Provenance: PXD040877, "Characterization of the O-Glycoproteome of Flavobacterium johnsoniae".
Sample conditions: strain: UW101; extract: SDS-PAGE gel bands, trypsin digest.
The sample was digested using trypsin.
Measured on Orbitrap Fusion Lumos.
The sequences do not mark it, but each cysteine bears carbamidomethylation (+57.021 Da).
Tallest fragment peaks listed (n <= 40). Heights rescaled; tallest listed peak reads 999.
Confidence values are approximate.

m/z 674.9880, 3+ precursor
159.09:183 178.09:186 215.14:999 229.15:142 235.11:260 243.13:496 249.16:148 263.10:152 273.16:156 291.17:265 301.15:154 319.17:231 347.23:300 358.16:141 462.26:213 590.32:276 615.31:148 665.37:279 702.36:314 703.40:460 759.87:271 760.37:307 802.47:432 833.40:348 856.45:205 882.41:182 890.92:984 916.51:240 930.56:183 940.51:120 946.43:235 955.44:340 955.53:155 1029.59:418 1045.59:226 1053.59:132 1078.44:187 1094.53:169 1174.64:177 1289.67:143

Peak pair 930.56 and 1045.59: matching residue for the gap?
The step is 115.03; aspartate (D) has residue mass 115.03 and matches it.

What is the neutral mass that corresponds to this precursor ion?
First m/z − 1.00728, then × 3: 2021.942 Da.

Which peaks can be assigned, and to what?
347.23 y3 +SLK; 462.26 y4 +D; 590.32 y5 +Q; 703.40 y6 +I; 802.47 y7 +V; 930.56 y8 +K; 1045.59 y9 +D; 1174.64 y10 +E; 1289.67 y11 +D; 702.36 y12(2+) +N; 759.87 y13(2+) +D; 833.40 y14(2+) +F; 890.92 y15(2+) +D; 955.44 y16(2+) +E; 243.13 b2 +LE; 358.16 b3 +D; 882.41 y15-17(2+); 946.43 y16-18(2+); 215.14 a2; 235.11 internal-DF-28; 263.10 internal-DF; 760.37 y13(2+)+i

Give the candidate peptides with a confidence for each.
LEDFDNDEDKVIQDSLK, near certain

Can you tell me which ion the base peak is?
m/z 215.14 is assigned as a2, that is, the first 2 residues (LE), charge 1+, minus CO.

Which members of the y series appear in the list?
y3, y4, y5, y6, y7, y8, y9, y10, y11, y12, y13, y14, y15 and y16.

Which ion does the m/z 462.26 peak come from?
m/z 462.26 is labelled y4, which refers to the last 4 residues (DSLK), charge 1+.

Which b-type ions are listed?
b2 and b3.